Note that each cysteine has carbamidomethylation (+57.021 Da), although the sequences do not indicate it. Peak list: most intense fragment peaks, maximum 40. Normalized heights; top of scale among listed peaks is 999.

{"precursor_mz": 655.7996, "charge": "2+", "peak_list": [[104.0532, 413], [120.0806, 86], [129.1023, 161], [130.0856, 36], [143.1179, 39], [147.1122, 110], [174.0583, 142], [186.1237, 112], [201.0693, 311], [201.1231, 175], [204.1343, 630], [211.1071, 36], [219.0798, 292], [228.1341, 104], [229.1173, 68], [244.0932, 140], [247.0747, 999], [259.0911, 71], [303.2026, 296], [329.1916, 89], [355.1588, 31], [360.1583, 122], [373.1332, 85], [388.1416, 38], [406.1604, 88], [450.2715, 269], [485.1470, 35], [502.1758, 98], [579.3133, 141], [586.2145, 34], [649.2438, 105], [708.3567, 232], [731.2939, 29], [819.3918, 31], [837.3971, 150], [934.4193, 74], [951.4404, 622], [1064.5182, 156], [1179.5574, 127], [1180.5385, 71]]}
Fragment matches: y1 +K = 147.1122, y2 +G = 204.1343, y3 +V = 303.2026, y4 +F = 450.2715, y5 +E = 579.3133, y6 +E = 708.3567, y7 +E = 837.3971, y8 +N = 951.4404, y9 +I = 1064.5182, y10 +D = 1179.5574, b2 +MD = 247.0747, b3 +I = 360.1583, y1-H2O = 129.1023, y1-NH3 = 130.0856, y2-H2O = 186.1237, y7-H2O = 819.3918, y8-NH3 = 934.4193, b5-NH3 = 586.2145, a2 = 219.0798, int(DI-CO) = 201.1231, int(IN) = 228.1341, int(DI) = 229.1173, int(NE) = 244.0932, int(EE) = 259.0911, int(NEE) = 373.1332, int(EEF) = 406.1604, int(NEEE) = 502.1758, imm(M) = 104.0532, imm(F) = 120.0806
First choice: MDINEEEFVGK - 0.99
Modified residues: none
Chemical formula: C56H87N13O21S
Bonds covered: 10 of 10
Observed mass: 1309.585 Da

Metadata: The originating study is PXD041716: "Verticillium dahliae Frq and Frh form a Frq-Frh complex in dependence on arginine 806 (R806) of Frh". In terms of species, the sample is from Verticillium dahliae JR2. The study tests whether the clock proteins Frq and Frh of the plant pathogenic fungus Verticillium dahliae form a complex, and whether this depends on arginine 806 of Frh. GFP pull-downs from strains expressing Frh-GFP or Frh(R806H)-GFP were compared with a wild-type control carrying free GFP, in three biological replicates. Sample details: strain: JR2; material: mycelium; medium: simulated xylem medium; time: 2 days; extract: GFP pull-down eluate. enzyme=trypsin. The mass spectrometer used for acquisition was Q Exactive HF. Fragments with a clear isotope pattern were recalculated as singly charged ions.